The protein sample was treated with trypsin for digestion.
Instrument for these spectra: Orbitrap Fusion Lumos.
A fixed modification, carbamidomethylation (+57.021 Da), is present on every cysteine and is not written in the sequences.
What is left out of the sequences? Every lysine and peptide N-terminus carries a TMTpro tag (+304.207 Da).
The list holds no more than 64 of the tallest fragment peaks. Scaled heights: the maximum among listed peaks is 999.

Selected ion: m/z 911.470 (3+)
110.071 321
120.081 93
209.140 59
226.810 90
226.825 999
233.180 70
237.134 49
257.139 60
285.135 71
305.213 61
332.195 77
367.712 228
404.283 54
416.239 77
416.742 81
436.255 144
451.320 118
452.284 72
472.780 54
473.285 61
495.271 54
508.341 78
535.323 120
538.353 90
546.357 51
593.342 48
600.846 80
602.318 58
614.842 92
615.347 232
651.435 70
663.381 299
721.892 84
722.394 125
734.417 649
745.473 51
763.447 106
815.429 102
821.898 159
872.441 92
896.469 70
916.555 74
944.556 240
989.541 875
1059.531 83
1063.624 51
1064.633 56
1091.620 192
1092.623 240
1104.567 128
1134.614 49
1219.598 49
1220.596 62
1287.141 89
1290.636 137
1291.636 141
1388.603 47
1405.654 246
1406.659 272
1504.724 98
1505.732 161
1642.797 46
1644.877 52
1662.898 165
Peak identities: y5 593.342, y7 +AV 763.447, y9 +PE 989.541, y9 2+ 495.271, y10 +D 1104.567, y11 +D 1219.598, y12 +A 1290.636, y13 +N(deam) 1405.654, y14 +V 1504.724, b1 +M 436.255, b2 +V 535.323, b3 +Q 663.381, b4 +A 734.417, b6 +PI 944.556, b7 +F 1091.620, b8 2+ +H 614.842, b10 2+ +VN(deam) 721.892, b13 2+ +ADD 872.441, a6 916.555, a7 1063.624, HV-CO internal 209.140, HV internal 237.134, FH-CO internal 257.139, FH internal 285.135, Imm-H 110.071, Imm-F 120.081, cleaved tag 305.213, b10 2+ 13C 722.394, a7 13C 1064.633, b7 13C 1092.623, y11 13C 1220.596, y12 13C 1291.636, y13 13C 1406.659, y14 13C 1505.732
Possible identities:
1) MVQAPIFHVN(deam)ADDPEAVAFVTR 0.99
Elemental formula: C117[13C]7H191N29[15N]2O36S
Calculated mass: 2731.3964 Da
Bond coverage: 14 of 21
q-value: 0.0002